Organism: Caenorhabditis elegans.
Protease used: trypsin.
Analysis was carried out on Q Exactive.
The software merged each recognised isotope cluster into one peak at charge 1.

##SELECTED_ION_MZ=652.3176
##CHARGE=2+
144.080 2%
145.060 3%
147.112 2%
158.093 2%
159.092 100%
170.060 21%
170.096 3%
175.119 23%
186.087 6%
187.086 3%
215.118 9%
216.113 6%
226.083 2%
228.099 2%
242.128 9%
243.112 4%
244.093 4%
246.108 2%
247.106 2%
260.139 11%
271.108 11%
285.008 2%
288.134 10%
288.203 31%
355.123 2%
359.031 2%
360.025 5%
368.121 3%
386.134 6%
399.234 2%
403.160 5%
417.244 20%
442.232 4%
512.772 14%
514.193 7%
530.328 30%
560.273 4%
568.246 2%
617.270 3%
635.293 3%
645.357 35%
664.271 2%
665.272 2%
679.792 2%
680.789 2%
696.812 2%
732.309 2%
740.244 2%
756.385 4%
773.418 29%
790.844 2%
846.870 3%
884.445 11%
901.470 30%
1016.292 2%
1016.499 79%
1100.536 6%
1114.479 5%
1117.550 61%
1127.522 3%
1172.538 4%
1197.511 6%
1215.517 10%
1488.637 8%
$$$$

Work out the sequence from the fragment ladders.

The precursor's neutral mass is 1302.621 Da, given m/z 652.3176 and charge 2+.

The y ions, taken from the C-terminus, build up from water plus a proton (19.018):
y1 175.119: +156.101 = R
y2 288.203: +113.084 = L/I
y3 417.244: +129.041 = E
y4 530.328: +113.084 = L/I
y5 645.357: +115.029 = D
y6 773.418: +128.061 = Q
y7 901.470: +128.052 = Q
y8 1016.499: +115.029 = D
y9 1117.550: +101.051 = T
What remains between the final y ion and the whole peptide (MH+)? 186.08 = W

b series, N-terminal residue first, counted from a proton (1.007):
b2 288.134: +287.127 = a gap, perhaps M + R, or T + W
b3 403.160: +115.026 = D

WTDQQDLELR matches; calculated mass 1302.620 Da. These steps cannot tell L from I.

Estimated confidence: 99%
What each peak is:
| m/z | ion |
|---|---|
| 175.119 | y1 |
| 288.203 | y2 |
| 417.244 | y3 |
| 530.328 | y4 |
| 645.357 | y5 |
| 773.418 | y6 |
| 901.470 | y7 |
| 1016.499 | y8 |
| 1117.550 | y9 |
| 288.134 | b2 |
| 403.160 | b3 |
| 158.093 | y1-NH3 |
| 399.234 | y3-H2O |
| 756.385 | y6-NH3 |
| 884.445 | y7-NH3 |
| 442.232 | y7-H2O++ |
| 514.193 | b4-NH3 |
| 260.139 | a2 |
| 244.093 | internal-DQ |
| 159.092 | Imm-W |